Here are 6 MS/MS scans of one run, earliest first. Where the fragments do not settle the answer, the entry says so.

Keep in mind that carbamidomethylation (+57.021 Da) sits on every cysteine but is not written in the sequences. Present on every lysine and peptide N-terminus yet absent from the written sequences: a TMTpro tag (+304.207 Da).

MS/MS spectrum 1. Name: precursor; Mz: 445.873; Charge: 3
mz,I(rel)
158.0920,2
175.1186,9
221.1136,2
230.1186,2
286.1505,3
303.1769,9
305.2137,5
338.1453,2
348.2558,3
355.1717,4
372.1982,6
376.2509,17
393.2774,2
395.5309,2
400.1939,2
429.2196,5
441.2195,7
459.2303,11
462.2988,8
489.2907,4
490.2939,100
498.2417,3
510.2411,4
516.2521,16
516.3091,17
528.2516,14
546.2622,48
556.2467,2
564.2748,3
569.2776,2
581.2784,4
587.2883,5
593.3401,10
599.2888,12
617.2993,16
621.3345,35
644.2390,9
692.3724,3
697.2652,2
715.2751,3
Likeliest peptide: ANMASSS[Phospho]QR
How sure: 85%
Other contenders: ANMASS[Phospho]SQR, 15%
Calculated monoisotopic mass: 1334.5975 Da | Bond coverage: 6 of 8 | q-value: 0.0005
Marked peaks, taking the likeliest candidate: 158.0920: y1-NH3; 175.1186: y1; 230.1186: y4-H3PO4(2+); 286.1505: y2-NH3; 303.1769: y2; 305.2137: intact tag; 348.2558: a1; 372.1982: y3-H3PO4; 376.2509: b1; 459.2303: y4-H3PO4; 462.2988: a2; 490.2939: b2; 546.2622: y5-H3PO4; 593.3401: a3; 617.2993: y6-H3PO4; 621.3345: b3; 644.2390: y5; 692.3724: b4; 697.2652: y6-H2O; 715.2751: y6

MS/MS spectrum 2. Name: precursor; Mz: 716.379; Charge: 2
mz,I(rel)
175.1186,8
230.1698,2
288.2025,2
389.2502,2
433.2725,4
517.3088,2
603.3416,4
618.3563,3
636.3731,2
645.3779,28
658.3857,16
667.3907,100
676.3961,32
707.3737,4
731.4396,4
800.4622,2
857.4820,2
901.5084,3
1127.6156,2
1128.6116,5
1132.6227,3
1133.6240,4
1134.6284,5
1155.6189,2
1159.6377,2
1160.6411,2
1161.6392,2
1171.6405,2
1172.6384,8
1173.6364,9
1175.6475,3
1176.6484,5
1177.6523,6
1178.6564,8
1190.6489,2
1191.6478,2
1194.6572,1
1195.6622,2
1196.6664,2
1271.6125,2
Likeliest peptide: QTS[Phospho]ITQTIR
How sure: 85%
Other contenders: QT[Phospho]SITQTIR, 10%
Calculated monoisotopic mass: 1430.7455 Da | Bond coverage: 7 of 8 | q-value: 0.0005
Marked peaks, taking the likeliest candidate: 175.1186: y1; 288.2025: y2; 389.2502: y3; 433.2725: b1; 517.3088: y4; 603.3416: b3-H3PO4; 618.3563: y5; 667.3907: prec-H3PO4(2+); 707.3737: prec-H2O(2+); 731.4396: y6; 800.4622: y7-H3PO4; 901.5084: y8-H3PO4

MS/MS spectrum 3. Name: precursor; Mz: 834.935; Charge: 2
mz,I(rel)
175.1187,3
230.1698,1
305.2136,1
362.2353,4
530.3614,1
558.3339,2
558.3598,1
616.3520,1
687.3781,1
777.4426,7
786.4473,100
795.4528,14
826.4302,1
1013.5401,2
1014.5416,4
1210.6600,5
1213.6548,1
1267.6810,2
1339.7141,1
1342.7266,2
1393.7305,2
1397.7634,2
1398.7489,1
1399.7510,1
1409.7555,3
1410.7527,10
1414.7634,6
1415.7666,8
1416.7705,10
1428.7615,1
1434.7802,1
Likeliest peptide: GPVGTVS[Phospho]EAQLAR
How sure: 50%
Other contenders: GPVGT[Phospho]VSEAQLAR, 40%
Marked peaks, taking the likeliest candidate: 175.1187: y1; 305.2136: intact tag; 362.2353: b1; 530.3614: a3; 558.3339: y5; 558.3598: b3; 687.3781: y6

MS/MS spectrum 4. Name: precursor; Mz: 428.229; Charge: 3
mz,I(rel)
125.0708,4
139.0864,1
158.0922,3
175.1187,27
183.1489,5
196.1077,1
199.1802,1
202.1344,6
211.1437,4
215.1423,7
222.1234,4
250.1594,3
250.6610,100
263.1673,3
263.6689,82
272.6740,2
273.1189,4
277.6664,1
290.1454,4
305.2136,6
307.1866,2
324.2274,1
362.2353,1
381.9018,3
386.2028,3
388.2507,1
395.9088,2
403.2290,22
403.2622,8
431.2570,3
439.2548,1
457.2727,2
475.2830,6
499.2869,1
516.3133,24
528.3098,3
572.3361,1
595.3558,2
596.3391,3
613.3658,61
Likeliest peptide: TS[Phospho]PPLLDR
How sure: 60%
Other contenders: T[Phospho]SPPLLDR, 35%
Marked peaks, taking the likeliest candidate: 158.0922: y1-NH3; 175.1187: y1; 273.1189: y2-NH3; 290.1454: y2; 305.2136: intact tag; 307.1866: y5(2+); 324.2274: int PLL; 386.2028: y3-NH3; 403.2290: y3; 439.2548: int PLLD; 475.2830: b2-H3PO4; 499.2869: y4-NH3; 516.3133: y4; 572.3361: b3-H3PO4; 595.3558: y5-H2O; 596.3391: y5-NH3; 613.3658: y5

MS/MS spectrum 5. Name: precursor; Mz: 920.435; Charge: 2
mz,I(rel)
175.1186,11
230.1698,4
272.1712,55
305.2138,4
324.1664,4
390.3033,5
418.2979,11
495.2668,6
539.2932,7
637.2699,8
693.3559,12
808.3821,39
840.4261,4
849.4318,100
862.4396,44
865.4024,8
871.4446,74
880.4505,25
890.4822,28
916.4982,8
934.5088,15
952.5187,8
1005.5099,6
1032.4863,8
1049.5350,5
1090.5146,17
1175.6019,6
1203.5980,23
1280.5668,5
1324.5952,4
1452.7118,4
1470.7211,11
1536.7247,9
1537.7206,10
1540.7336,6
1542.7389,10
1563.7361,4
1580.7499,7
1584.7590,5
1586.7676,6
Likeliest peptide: LCDDGPQLPTS[Phospho]PR
How sure: 95%
Other contenders: none
Calculated monoisotopic mass: 1838.8559 Da | Bond coverage: 8 of 12 | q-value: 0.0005
Marked peaks: 175.1186: y1; 272.1712: y2; 305.2138: intact tag; 390.3033: a1; 418.2979: b1; 539.2932: y5-H3PO4; 637.2699: y5; 693.3559: b3; 808.3821: b4; 865.4024: b5; 871.4446: prec-H3PO4(2+); 934.5088: y9-H3PO4; 1032.4863: y9; 1049.5350: y10-H3PO4; 1090.5146: b7; 1175.6019: a8; 1203.5980: b8; 1324.5952: y12-H3PO4; 1470.7211: b11-H3PO4

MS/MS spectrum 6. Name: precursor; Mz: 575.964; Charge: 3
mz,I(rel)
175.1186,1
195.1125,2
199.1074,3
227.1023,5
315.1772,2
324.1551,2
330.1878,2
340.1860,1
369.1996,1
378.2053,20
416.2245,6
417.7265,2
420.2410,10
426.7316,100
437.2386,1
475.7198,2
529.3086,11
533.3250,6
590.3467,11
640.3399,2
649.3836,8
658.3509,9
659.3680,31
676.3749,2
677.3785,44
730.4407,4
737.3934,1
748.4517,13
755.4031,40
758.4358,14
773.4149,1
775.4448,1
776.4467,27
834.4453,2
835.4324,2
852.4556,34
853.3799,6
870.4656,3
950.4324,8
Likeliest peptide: DLGSVPPELTAS[Phospho]R
How sure: 75%
Other contenders: DLGSVPPELT[Phospho]ASR, 20%
Marked peaks, taking the likeliest candidate: 175.1186: y1; 195.1125: int PP; 199.1074: int PE-CO; 227.1023: int PE; 315.1772: y3-H3PO4; 324.1551: int PPE; 340.1860: int PEL; 378.2053: y7-H3PO4(2+); 416.2245: y4-H3PO4; 420.2410: b1; 426.7316: y8-H3PO4(2+); 437.2386: int PPEL; 475.7198: y8(2+); 529.3086: y5-H3PO4; 533.3250: b2; 590.3467: b3; 649.3836: a4; 658.3509: y6-H3PO4; 659.3680: b4-H2O; 677.3785: b4; 748.4517: a5; 755.4031: y7-H3PO4; 758.4358: b5-H2O; 776.4467: b5; 852.4556: y8-H3PO4; 853.3799: y7; 950.4324: y8

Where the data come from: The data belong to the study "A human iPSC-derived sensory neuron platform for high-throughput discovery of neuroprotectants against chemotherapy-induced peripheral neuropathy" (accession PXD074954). The sample derives from Homo sapiens. Recorded for this sample: run type: fraction series; extract: Fe-NTA phosphopeptide enrichment; fraction: 23. Enzymatic digestion was performed using trypsin. Data were collected with HCD fragmentation on Orbitrap Ascend.